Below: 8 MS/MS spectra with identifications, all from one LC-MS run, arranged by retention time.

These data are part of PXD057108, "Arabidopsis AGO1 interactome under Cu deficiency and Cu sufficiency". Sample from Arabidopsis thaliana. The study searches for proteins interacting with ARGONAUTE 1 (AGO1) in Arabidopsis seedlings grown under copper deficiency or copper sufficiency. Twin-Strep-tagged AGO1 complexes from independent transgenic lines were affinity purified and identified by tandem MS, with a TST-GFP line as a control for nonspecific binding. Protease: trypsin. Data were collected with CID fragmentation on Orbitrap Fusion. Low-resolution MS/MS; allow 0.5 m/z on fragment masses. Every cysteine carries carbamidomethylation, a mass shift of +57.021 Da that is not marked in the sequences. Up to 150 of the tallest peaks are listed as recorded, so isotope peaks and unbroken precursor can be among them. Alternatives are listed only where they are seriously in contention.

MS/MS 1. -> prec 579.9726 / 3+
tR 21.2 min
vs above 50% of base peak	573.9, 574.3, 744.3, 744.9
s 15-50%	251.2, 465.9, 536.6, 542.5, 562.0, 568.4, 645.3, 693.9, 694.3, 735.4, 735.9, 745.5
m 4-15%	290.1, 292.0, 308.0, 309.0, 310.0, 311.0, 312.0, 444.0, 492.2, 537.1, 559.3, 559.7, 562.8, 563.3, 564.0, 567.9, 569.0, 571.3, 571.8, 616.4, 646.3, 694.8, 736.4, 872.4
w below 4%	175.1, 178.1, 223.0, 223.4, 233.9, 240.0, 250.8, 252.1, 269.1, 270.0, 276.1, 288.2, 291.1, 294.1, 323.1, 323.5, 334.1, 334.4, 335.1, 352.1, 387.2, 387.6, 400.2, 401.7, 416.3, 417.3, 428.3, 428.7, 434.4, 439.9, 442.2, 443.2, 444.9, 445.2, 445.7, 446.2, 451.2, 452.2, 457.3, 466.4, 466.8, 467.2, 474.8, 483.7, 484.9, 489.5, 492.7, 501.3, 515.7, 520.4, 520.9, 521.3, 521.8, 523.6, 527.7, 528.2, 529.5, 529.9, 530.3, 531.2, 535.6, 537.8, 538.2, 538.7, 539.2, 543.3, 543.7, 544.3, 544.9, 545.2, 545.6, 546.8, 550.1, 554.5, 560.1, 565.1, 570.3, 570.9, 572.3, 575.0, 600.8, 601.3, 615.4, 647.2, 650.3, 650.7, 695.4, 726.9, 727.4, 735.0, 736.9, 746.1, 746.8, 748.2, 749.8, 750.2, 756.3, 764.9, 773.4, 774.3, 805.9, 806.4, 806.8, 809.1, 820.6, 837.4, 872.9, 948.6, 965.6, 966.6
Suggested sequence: IHTSVNANQKPNGTTR 0.99
Assigned peaks: 251.2 [b2], 352.1 [b3], 542.5 [y15(3+)], 573.9 [parent-H2O(3+)], 600.8 [y11(2+)], 645.3 [y6], 646.3 [y6 M+1], 693.9 [y13(2+)], 735.4 [y14-H2O(2+)], 744.9 [y14(2+)], 965.6 [b9], 966.6 [b9 M+1]

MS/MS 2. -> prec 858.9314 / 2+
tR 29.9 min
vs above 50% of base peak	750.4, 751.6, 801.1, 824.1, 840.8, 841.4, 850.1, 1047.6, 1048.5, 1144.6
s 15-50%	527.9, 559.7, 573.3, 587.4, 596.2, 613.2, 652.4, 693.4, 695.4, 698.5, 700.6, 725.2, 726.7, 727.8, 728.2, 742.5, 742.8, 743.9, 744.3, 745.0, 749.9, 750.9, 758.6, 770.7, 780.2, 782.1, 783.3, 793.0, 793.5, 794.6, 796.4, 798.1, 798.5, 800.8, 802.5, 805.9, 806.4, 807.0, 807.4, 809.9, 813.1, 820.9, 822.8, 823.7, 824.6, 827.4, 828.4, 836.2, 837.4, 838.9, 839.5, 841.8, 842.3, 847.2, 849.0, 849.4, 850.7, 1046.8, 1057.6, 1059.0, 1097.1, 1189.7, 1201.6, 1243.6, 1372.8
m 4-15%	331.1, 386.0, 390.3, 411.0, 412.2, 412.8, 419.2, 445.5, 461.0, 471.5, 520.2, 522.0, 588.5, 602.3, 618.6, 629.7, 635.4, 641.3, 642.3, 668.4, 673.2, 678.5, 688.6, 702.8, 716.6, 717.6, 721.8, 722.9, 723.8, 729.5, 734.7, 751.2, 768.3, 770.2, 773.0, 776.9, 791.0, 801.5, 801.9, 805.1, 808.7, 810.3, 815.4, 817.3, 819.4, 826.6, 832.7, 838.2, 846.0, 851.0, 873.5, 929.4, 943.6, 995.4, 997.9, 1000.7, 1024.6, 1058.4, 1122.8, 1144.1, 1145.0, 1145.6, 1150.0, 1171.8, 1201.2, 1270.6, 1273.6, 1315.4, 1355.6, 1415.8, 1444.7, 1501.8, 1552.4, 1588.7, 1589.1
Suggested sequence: KSEEVSGGGEAVAAVGNR 0.98
Assigned peaks: 445.5 [y4], 573.3 [b5], 587.4 [y6], 642.3 [b6-H2O], 668.4 [y7-H2O], 717.6 [b7], 850.1 [parent-H2O(2+)], 943.6 [y10], 1000.7 [y11], 1057.6 [y12], 1144.6 [y13], 1201.6 [b13], 1243.6 [y14], 1372.8 [y15], 1501.8 [y16], 1588.7 [y17]

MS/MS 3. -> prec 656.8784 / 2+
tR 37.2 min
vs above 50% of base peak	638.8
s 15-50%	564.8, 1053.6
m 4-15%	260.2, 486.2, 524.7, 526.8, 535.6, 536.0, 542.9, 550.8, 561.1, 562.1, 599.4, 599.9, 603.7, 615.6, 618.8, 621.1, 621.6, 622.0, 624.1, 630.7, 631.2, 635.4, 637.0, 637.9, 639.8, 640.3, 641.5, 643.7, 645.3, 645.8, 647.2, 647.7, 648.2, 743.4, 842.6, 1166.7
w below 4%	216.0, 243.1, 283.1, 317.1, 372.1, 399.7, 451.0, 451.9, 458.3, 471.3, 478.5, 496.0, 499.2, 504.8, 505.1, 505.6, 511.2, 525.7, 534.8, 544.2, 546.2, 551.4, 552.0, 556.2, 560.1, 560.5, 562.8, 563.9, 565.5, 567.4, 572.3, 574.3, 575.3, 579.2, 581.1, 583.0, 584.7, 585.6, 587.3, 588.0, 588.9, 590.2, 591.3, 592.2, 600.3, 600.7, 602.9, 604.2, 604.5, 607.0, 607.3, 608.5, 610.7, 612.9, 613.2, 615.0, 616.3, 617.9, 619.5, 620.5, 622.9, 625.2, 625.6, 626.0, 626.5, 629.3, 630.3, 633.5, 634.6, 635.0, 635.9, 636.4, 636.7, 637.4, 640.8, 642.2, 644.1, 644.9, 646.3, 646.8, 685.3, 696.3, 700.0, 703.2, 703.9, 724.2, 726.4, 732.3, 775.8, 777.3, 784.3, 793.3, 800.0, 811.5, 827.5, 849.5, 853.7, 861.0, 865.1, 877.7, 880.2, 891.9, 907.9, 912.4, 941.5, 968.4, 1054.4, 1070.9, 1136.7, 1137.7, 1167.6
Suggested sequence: IEEVVRTPEIK 0.99
Assigned peaks: 260.2 [y2], 471.3 [b4], 486.2 [y4], 536.0 [y9(2+)], 587.3 [y5], 647.7 [parent-H2O(2+)], 743.4 [y6], 827.5 [b7], 842.6 [y7], 941.5 [y8], 1053.6 [b9], 1166.7 [b10], 1167.6 [b10 M+1]

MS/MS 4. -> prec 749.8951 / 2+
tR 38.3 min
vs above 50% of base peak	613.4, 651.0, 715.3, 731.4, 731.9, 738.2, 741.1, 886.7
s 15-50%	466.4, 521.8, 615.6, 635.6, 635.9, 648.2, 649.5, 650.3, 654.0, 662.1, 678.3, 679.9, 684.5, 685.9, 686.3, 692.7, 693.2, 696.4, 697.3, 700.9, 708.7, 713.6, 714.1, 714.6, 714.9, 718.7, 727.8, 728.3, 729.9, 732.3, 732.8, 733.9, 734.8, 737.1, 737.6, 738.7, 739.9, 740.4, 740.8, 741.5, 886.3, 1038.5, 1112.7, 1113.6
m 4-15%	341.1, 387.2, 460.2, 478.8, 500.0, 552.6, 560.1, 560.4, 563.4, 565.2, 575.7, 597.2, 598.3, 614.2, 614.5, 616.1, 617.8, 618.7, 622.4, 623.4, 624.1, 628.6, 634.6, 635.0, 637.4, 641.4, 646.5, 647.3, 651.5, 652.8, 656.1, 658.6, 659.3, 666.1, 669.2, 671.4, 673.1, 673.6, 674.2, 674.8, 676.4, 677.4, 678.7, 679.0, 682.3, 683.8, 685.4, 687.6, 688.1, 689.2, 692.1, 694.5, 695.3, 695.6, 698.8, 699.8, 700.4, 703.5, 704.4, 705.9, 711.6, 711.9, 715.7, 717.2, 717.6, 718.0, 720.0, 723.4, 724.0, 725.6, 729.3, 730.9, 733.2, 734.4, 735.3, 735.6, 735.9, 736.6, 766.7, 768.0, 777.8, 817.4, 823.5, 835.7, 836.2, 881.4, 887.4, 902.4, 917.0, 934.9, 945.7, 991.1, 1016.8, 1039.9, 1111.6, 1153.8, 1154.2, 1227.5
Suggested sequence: VRMPISSDLNNPR 0.99
Assigned peaks: 387.2 [b3], 466.4 [b4-H2O], 613.4 [y5], 614.2 [y5 M+1], 684.5 [b6], 685.4 [b6 M+1], 741.1 [parent-H2O(2+)], 886.7 [b8], 902.4 [y8], 1112.7 [y10]

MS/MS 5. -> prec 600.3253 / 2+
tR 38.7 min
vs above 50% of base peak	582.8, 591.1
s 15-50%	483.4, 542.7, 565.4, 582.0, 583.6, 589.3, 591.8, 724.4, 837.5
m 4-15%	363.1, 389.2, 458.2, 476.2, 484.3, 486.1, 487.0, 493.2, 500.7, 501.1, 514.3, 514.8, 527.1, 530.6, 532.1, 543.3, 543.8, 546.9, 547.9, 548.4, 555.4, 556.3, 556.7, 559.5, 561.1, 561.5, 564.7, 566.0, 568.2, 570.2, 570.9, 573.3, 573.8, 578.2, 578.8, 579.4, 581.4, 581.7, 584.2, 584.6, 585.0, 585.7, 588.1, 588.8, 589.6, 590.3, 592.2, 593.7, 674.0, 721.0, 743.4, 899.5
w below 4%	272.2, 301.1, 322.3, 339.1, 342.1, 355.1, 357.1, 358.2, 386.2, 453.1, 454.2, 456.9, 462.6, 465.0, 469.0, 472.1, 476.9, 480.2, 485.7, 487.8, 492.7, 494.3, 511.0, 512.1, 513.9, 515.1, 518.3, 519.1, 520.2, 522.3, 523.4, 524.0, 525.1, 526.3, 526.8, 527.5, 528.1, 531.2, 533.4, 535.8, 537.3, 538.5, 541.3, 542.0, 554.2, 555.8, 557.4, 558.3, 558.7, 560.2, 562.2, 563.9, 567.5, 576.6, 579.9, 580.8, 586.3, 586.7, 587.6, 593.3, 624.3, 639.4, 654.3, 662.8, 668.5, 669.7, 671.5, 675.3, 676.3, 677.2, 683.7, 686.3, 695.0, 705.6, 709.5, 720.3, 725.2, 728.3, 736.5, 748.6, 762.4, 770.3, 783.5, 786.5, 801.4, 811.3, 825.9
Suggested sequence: FSKLYGDLTR 0.99
Assigned peaks: 476.2 [b4], 483.4 [y8(2+)], 543.3 [y5-H2O], 561.1 [y5], 591.1 [parent-H2O(2+)], 639.4 [b5], 724.4 [y6], 837.5 [y7]

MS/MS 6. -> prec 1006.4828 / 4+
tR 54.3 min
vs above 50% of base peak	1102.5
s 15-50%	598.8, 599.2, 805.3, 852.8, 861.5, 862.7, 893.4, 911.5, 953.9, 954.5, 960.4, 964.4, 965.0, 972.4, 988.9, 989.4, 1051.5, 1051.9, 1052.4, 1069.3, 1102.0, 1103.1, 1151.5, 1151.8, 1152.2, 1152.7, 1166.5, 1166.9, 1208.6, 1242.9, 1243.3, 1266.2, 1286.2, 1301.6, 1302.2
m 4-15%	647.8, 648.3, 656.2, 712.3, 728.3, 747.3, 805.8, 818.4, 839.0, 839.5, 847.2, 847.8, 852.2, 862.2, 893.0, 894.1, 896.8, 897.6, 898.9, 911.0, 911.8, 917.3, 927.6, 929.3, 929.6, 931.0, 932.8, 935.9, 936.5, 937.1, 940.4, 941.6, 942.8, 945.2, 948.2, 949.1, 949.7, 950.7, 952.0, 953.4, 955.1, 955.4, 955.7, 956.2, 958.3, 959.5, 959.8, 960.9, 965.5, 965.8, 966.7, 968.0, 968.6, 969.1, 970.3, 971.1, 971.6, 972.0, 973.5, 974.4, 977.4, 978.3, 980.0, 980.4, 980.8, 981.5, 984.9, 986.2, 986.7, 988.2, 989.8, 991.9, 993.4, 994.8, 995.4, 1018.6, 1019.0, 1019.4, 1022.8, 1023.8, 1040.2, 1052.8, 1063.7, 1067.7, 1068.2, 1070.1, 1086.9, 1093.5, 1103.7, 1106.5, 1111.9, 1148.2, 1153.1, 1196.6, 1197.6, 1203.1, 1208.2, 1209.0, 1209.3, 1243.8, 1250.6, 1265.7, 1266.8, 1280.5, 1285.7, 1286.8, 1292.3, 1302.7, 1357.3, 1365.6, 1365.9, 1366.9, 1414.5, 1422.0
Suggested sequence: APETQYQHPEIQADLVTSSGSQLSGSDGFGPSYISGRR 0.90
Assigned peaks: 805.3 [b14(2+)], 818.4 [b7], 861.5 [b15(2+)], 965.0 [y19(2+)], 1051.5 [y21(2+)], 1052.4 [b9], 1102.5 [y22(2+)], 1151.8 [y23(2+)], 1196.6 [y11], 1208.2 [y24(2+)], 1265.7 [y25(2+)], 1301.6 [y26(2+)]

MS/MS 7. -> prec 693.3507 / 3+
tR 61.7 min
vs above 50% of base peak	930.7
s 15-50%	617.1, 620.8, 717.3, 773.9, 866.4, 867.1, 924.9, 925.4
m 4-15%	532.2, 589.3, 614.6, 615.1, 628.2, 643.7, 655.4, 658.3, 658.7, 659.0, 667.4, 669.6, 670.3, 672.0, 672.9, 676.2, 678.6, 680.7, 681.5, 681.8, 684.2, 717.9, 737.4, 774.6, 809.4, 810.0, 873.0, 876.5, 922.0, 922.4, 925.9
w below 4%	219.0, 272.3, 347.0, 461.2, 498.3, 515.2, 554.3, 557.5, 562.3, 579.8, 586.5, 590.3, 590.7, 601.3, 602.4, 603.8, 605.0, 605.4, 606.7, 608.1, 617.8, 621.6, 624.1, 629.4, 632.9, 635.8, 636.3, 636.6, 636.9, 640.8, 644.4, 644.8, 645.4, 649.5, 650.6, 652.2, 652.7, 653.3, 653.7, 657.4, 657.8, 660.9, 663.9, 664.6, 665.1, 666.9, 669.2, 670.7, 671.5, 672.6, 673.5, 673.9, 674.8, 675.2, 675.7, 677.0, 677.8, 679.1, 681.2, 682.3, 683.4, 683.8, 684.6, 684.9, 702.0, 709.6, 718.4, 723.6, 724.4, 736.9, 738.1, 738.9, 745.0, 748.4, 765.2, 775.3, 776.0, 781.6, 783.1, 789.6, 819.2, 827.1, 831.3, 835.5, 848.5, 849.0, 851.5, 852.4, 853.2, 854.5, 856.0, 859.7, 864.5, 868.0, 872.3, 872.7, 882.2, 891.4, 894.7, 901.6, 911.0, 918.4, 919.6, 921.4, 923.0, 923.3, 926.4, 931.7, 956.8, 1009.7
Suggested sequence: AFQNALFYLNSFSDKGGAK 0.90
Assigned peaks: 532.2 [b5], 620.8 [y17(3+)], 643.7 [y12(2+)], 717.3 [y13(2+)], 773.9 [y14(2+)], 809.4 [y8 or y15(2+)], 866.4 [y16(2+)], 930.7 [y17(2+)]

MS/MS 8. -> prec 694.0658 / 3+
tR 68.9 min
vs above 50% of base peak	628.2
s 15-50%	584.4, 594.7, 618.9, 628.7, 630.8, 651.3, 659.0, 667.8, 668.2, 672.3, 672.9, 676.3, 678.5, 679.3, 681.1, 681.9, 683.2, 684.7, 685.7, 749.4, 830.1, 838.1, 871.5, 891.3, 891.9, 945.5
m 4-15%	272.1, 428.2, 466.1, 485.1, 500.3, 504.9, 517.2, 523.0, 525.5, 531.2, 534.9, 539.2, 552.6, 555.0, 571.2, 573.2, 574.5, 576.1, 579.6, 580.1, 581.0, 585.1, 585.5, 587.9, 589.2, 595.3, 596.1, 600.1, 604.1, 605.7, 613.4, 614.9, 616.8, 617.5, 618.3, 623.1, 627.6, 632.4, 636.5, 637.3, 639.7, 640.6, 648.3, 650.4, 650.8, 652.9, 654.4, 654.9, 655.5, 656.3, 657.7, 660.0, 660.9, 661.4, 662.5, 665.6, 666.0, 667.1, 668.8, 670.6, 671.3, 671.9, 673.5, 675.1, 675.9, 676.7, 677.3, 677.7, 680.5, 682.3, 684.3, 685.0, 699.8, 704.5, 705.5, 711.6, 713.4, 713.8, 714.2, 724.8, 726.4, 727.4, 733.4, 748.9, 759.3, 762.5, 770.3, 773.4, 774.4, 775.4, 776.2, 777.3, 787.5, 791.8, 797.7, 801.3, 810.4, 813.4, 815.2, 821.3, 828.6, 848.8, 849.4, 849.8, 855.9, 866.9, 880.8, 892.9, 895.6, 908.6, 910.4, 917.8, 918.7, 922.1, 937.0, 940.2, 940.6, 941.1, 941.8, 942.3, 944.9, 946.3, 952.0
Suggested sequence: VVPLFEKLADLEAAPAAVAR 0.90
Assigned peaks: 584.4 [y6], 613.4 [b11(2+)], 628.2 [y18(3+)], 655.5 [y7], 713.4 [b13(2+)], 726.4 [y8], 749.4 [b14(2+)], 797.7 [b15(2+)], 813.4 [b7], 941.8 [y18(2+)]